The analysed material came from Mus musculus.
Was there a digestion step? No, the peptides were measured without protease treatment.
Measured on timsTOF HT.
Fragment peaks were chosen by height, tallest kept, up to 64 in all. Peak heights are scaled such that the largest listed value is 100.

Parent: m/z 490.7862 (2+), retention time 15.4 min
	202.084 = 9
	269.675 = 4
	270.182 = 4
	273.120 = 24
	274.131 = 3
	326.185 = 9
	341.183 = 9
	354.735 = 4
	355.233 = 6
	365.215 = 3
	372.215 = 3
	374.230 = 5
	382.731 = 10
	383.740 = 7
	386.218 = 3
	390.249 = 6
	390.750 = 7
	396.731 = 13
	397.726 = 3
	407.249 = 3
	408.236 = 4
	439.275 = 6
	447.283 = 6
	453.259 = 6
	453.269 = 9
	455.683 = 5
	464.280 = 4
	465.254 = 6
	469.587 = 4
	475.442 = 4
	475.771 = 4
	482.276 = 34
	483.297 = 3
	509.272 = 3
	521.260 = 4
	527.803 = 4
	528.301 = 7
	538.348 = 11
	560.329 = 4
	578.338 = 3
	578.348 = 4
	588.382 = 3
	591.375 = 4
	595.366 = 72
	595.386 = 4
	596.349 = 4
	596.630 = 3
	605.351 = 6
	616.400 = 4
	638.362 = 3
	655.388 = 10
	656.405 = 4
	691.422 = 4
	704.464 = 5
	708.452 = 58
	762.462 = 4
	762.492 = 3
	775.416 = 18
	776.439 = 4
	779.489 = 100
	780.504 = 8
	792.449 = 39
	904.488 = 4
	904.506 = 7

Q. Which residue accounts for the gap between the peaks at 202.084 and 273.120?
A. The peaks are 71.036 apart, matching alanine (A) with residue mass 71.037.

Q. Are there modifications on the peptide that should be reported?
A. No, none to report.

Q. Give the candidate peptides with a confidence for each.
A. SNAILRHLG
Match confidence: 0.99

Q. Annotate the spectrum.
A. 202.084 b_2, 273.120 b_3, 326.185 y_3, 354.735 y_6 2+, 390.249 y_7 2+, 396.731 b_7 2+, 407.249 internal LRH, 453.269 b_8 2+, 465.254 y_4-NH3, 578.338 y_5-NH3, 595.366 y_5, 638.362 b_6-NH3, 655.388 b_6, 691.422 y_6-NH3, 708.452 y_6, 762.462 y_7-NH3, 775.416 b_7-NH3, 779.489 y_7, 792.449 b_7

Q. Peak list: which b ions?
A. b2, b3, b6, b7 and b8.